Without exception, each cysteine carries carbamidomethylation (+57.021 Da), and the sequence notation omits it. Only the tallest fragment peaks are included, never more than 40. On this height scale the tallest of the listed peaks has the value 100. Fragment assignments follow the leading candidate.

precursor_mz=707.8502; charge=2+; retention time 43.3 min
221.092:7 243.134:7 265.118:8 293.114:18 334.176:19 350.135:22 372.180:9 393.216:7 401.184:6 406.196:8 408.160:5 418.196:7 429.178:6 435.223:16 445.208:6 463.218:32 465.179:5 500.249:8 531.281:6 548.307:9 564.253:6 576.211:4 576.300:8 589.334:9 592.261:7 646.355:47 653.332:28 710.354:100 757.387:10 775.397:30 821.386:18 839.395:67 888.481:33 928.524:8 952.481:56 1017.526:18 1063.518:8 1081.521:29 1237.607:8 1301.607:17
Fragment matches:
393.216	y3
653.332	y5
710.354	y6
839.395	y7
952.481	y8
1081.521	y9
1301.607	y11
334.176	b3
463.218	b4
576.300	b5
589.334	y5-CH4SO
646.355	y6-CH4SO
775.397	y7-CH4SO
821.386	y7-H2O
888.481	y8-CH4SO
1017.526	y9-CH4SO
1063.518	y9-H2O
1237.607	y11-CH4SO
445.208	b4-H2O
435.223	a4
548.307	a5
221.092	int. GY
243.134	int. EL
265.118	int. YE-CO
293.114	int. YE
350.135	int. GYE
406.196	int. YEL
408.160	int. PYM(ox)
465.179	int. GPYM(ox)
Peptide call: LGYELEGPYM(ox)VK
Est. probability: 99%
Modified residues: oxidation on M10
Calculated monoisotopic mass: 1413.6850 Da
Mass error: +0.6 ppm
Intensity explained: 89%
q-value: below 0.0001
Order not shown by the fragments: G2-Y3, P8-Y9, M10-K12

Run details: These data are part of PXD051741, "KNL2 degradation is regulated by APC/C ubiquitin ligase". The sample under study is from Arabidopsis thaliana. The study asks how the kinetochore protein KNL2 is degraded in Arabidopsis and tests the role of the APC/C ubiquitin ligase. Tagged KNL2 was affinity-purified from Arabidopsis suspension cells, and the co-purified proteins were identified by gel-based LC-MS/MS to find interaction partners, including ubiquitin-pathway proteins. Experimental condition: extract: IgG bead affinity purification, in-gel tryptic digest. The proteins were cleaved with trypsin. Spectra were acquired on maXis.